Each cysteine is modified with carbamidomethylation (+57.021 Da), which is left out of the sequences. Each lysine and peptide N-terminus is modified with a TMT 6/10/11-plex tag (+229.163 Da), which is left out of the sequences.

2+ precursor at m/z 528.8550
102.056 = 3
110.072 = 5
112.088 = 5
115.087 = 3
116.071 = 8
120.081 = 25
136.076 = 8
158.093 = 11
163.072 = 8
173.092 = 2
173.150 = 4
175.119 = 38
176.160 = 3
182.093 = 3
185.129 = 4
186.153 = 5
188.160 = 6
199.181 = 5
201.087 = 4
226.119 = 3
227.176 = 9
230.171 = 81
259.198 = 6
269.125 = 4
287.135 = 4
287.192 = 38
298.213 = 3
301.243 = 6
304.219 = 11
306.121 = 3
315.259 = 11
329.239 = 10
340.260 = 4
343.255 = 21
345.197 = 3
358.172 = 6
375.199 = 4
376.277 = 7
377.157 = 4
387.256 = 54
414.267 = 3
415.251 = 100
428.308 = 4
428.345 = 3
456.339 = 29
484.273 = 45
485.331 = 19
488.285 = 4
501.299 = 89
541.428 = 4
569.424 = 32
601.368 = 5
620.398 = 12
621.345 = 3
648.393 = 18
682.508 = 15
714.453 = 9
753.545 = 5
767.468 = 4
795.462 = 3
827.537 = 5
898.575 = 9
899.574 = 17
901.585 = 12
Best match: LLLLAER
Match probability: 0.99
Monoisotopic mass: 1055.6906 Da | Precursor error: +4.6 ppm | Explained intensity: 33% | Precursor neutral mass: 1055.695 Da | Residues whose order the peaks leave open: none
What each peak is:
102.06	Imm-E
112.09	Imm-R-17
158.09	y(1)-17
175.12	y(1)
230.17	whole tag
287.14	y(2)-17
298.21	LLA internal
315.26	a(1)
340.26	LLL internal
343.26	b(1)
358.17	y(3)-17
375.20	y(3)
428.35	a(2)
456.34	b(2)
488.29	y(4)
541.43	a(3)
569.42	b(3)
601.37	y(5)
682.51	b(4)
714.45	y(6)
753.55	b(5)

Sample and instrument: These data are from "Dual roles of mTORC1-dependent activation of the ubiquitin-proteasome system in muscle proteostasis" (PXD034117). Origin (species): Mus musculus. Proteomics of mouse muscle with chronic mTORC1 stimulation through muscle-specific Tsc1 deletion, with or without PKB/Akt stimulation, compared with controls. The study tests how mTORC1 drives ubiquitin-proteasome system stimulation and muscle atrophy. Gastrocnemius or tibialis anterior lysed in SDC, trypsin digested, TMT 10-plex labeled, high-pH fractionated into 12 fractions; nanoLC (EASY-nLC 1000, C18, 90 min gradient) on Q Exactive HF, HCD. Recorded for this sample: material: skeletal muscle. The peptides come from proteins digested with trypsin. The mass spectrometer was Q Exactive HF.